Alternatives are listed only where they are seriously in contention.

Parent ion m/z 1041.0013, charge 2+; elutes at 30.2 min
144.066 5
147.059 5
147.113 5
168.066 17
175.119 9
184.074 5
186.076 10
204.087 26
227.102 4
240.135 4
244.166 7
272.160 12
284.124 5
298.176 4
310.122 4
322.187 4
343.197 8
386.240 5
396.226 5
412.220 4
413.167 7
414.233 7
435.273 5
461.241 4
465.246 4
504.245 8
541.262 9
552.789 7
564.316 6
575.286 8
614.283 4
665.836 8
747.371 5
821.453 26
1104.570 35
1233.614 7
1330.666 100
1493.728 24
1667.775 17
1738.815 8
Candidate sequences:
1) TGLAAC[Propionamide]YPEPADKEEFIR: 90%
Elemental formula: C92H141N23O30S
Monoisotopic mass: 2079.9935 Da
Bond coverage: 11 of 17
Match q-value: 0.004
Stretches of unproven order: T1-L3, P10-D12, K13-E14, F16-I17
What each peak is:
175.12	y1
227.10	internal PE
244.17	a3
272.16	b3
284.12	internal PAD
343.20	b4
386.24	a5
396.23	b5-H2O
412.22	internal PADK
413.17	internal EPAD
414.23	b5
435.27	y3
541.26	internal PADKE
552.79	y9²⁺
564.32	y4
665.84	y11²⁺
747.37	y12²⁺
821.45	y6
1104.57	y9
1233.61	y10
1330.67	y11
1493.73	y12
1667.78	y13
1738.82	y14

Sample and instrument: The biological source of the sample is Trichuris suis. SDS-PAGE band excised, reduced, alkylated, in-gel trypsin digestion; nano-LC on Acclaim PepMap C18 (25 cm) with acetonitrile/formic acid gradient; Q Exactive HF Orbitrap, positive mode, top-10 HCD data-dependent acquisition. The digesting enzyme was trypsin.